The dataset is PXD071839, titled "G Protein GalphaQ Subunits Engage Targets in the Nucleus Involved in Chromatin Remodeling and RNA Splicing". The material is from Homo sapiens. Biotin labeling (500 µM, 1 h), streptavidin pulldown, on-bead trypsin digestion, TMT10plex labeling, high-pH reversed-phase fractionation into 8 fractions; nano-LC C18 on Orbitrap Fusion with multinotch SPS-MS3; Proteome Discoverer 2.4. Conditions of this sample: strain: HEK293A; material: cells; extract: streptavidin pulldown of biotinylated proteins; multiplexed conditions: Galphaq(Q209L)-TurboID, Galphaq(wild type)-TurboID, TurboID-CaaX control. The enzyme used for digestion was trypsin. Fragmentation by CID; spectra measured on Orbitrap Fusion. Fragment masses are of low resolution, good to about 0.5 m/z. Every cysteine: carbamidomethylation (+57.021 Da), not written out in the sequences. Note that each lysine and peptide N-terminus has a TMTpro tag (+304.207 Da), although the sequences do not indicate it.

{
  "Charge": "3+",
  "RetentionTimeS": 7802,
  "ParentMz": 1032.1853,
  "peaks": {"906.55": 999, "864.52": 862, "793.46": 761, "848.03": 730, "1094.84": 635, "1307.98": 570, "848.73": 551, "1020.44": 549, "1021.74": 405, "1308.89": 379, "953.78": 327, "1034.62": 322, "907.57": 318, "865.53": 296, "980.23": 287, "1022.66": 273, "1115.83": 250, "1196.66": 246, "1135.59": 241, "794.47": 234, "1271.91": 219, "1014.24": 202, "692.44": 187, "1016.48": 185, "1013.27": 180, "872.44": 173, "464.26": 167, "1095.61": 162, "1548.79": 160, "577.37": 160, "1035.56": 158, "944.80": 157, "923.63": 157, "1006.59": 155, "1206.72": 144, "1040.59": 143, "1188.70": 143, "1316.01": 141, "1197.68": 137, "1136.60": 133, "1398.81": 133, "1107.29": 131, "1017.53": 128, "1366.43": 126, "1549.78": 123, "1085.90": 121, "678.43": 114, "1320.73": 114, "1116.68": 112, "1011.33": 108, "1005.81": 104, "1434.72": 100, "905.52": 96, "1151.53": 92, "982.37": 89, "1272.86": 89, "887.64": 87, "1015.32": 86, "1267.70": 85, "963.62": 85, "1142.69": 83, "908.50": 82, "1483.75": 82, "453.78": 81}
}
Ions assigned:
ion	m/z
y(4)	464.26
y(5)	577.37
b(4)	678.43
y(6)	692.44
y(7) or b(5)	793.46
y(16)++	848.73
y(8)	864.52
y(8) 13C	865.53
y(17)++	905.52
b(6)	906.55
b(6) 13C	907.57
y(18)++	953.78
y(9)	963.62
a(7)	1006.59
y(10)	1020.44
b(7)	1034.62
b(7) 13C	1035.56
y(21)++	1094.84
b(19)-H2O++	1107.29
y(11)	1135.59
y(11) 13C	1136.60
b(20)-H2O++ or y(22)-H2O++	1142.69
y(22)++ or b(20)++	1151.53
b(9)	1188.70
y(12)	1206.72
b(10)-H2O	1267.70
y(13)	1320.73
b(11)	1398.81
y(14)	1434.72
Interpretation: SGTQDIQPGPLFN[Deamidated]NNADGVATDITSTR
Probability correct: 60%
Not ruled out: SGTQDIQPGPLFNN[Deamidated]NADGVATDITSTR (20%); SGTQDIQPGPLFNNN[Deamidated]ADGVATDITSTR (10%); SGTQDIQPGPLFNNNADGVATDITSTR via the M+1 peak (10%)
Protein: Zinc finger CCCH-type antiviral protein 1 (ZC3HAV1, Q7Z2W4) | Residues: 417-443 | Measured neutral mass: 3093.534 Da